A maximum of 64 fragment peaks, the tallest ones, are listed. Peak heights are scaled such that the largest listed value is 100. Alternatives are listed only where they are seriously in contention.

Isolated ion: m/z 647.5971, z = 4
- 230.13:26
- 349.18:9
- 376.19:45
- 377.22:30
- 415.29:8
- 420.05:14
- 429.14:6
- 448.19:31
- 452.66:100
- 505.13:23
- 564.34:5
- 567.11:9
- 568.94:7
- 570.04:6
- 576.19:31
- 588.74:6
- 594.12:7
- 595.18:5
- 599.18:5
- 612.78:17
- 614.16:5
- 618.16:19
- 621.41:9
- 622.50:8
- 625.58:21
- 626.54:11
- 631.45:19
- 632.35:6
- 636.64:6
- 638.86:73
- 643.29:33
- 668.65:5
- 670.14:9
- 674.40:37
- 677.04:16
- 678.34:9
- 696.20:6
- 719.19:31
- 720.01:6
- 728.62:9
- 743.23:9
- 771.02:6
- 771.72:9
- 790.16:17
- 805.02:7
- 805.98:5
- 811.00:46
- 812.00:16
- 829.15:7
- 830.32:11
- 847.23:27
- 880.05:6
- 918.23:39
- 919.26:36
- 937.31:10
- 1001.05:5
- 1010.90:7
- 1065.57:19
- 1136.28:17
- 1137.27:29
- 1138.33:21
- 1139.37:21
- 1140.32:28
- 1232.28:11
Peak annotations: y4 at 567.11 | y5 +E at 696.20 | y10++ at 674.40 | y14++ at 880.05 | y16++ +LE at 1001.05 | b3++ +(tmt)-K(tmt)LE at 415.29 | b8+++ at 452.66 | b12+++ at 631.45 | b13++ +E at 1010.90 | b15+++ +YQ at 771.72 | b8++ or y5-H2O at 678.34 | precursor-H2O++++ at 643.29
Candidate: (tmt)-K(tmt)LEASRPDFFNQEYQTR
How sure: 0.55
Next best: n/a

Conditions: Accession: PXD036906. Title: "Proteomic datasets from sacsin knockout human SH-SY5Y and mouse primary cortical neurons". The sample was obtained from Mus musculus. Protease for the digest: trypsin. The fragmentation method was CID. Fragment masses are of low resolution, good to about 0.5 m/z.